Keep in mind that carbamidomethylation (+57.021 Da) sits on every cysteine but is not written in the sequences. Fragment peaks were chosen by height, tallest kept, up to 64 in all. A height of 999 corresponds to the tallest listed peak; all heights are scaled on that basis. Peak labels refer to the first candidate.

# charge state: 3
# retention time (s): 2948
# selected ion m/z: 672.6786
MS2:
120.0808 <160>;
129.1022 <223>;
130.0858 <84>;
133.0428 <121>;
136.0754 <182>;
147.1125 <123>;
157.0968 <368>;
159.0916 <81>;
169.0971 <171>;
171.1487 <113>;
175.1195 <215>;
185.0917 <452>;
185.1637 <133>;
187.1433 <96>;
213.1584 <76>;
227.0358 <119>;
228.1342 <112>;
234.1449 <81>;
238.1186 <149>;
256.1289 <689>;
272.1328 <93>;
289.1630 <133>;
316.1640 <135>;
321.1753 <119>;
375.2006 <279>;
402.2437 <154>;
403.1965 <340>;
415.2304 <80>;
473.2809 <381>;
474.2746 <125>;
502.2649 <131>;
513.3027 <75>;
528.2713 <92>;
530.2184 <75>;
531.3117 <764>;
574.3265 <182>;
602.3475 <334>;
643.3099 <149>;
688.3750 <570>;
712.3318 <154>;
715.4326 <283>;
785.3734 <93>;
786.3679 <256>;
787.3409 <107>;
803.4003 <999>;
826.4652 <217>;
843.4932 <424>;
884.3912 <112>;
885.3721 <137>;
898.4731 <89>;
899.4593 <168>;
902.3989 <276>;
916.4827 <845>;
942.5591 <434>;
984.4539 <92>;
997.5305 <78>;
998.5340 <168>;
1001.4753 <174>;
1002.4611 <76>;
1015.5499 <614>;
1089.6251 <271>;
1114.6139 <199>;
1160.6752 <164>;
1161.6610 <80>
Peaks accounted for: 175.1195 y1, 289.1630 y2, 402.2437 y3, 473.2809 y4, 574.3265 y5, 688.3750 y6, 803.4003 y7, 916.4827 y8, 1015.5499 y9, 1114.6139 y10, 528.2713 b5, 643.3099 b6, 902.3989 b8, 1001.4753 b9, 272.1328 y2-NH3, 786.3679 y7-NH3, 898.4731 y8-H2O, 899.4593 y8-NH3, 997.5305 y9-H2O, 998.5340 y9-NH3, 884.3912 b8-H2O, 885.3721 b8-NH3, 984.4539 b9-NH3, 187.1433 a2, 185.1637 int. VL-CO, 213.1584 int. VL, 228.1342 int. LN, 133.0428 imm C(cam)
Top hit: LTQNADCVVVLDNTALNR
Confidence in the match: confident
Not ruled out: none found
Mods: only the fixed ones | Molecular formula: C83H142N26O30S | Calculated mass: 2015.0106 Da | Precursor error: +1.7 ppm | Share of listed intensity explained: 46% | Backbone bonds with an ion: 12 of 17 | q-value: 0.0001 | Order not shown by the fragments: L1-A5, C7-V8

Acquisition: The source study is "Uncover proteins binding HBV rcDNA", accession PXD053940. Sample origin: Homo sapiens. Experimental condition: strain: HepG2-NTCP-K7; material: cell extract; time: 5 min; extract: streptavidin bead pull-down, urea elution. Protease: trypsin. For these measurements the instrument was Orbitrap Exploris 480 and fragmentation was done by HCD.